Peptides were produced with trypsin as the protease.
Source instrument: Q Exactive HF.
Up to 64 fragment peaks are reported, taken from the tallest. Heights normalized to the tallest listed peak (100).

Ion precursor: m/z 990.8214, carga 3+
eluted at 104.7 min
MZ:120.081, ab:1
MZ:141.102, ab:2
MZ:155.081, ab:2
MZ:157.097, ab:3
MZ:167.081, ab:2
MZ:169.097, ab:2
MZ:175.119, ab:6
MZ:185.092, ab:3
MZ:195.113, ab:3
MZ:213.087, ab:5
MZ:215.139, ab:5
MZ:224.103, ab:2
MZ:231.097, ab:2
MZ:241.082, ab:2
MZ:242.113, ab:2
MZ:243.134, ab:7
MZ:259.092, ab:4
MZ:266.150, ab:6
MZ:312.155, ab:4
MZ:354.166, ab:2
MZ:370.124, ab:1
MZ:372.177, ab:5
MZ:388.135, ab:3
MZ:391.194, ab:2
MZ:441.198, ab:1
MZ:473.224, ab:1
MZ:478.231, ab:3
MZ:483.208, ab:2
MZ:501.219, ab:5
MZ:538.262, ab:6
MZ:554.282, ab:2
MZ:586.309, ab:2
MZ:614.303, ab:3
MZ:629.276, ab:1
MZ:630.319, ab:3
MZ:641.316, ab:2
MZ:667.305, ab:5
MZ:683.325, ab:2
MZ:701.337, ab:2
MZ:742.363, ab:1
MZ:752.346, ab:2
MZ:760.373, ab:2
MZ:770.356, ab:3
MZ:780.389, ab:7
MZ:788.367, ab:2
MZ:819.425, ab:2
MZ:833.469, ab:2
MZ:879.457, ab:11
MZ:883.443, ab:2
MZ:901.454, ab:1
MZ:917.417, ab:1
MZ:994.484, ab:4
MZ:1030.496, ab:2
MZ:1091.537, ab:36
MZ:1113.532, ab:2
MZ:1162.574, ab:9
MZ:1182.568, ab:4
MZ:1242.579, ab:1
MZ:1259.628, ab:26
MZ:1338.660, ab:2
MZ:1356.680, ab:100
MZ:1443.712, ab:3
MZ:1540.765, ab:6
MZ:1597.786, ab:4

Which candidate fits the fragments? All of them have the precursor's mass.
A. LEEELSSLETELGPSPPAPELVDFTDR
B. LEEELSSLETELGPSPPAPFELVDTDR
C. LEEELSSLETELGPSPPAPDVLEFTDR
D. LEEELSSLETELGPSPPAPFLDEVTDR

C
Matched fragment ions of the b and y series: 21 for A, 19 for B, 23 for C and 19 for D.

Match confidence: 99%
Fragment matches: 175.119 [y1], 391.194 [y3], 538.262 [y4], 667.305 [y5], 780.389 [y6], 879.457 [y7], 994.484 [y8], 1091.537 [y9], 1162.574 [y10], 1259.628 [y11], 630.319 [y11++], 1356.680 [y12], 1443.712 [y13], 1540.765 [y14], 1597.786 [y15], 243.134 [b2], 372.177 [b3], 501.219 [b4], 614.303 [b5], 701.337 [b6], 788.367 [b7], 901.454 [b8], 1030.496 [b9], 1338.660 [y12-H2O], 354.166 [b3-H2O], 483.208 [b4-H2O], 683.325 [b6-H2O], 770.356 [b7-H2O], 883.443 [b8-H2O], 1113.532 [b10-H2O], 1242.579 [b11-H2O], 215.139 [a2], 473.224 [a4], 586.309 [a5], 760.373 [a7], 141.102 [internal-PA-CO], 155.081 [internal-GP], 157.097 [internal-PS-CO], 167.081 [internal-PS-H2O], 169.097 [internal-PA], 185.092 [internal-PS], 195.113 [internal-PP], 213.087 [internal-PD], 224.103 [internal-GPS-H2O], 231.097 [internal-ET], 241.082 [internal-EE-H2O], 242.113 [internal-GPS], 259.092 [internal-EE], 266.150 [internal-PPA], 312.155 [internal-PDV], 370.124 [internal-EEE-H2O], 388.135 [internal-EEE], 478.231 [internal-PPAPD], 554.282 [internal-PDVLE], 120.081 [Imm-F]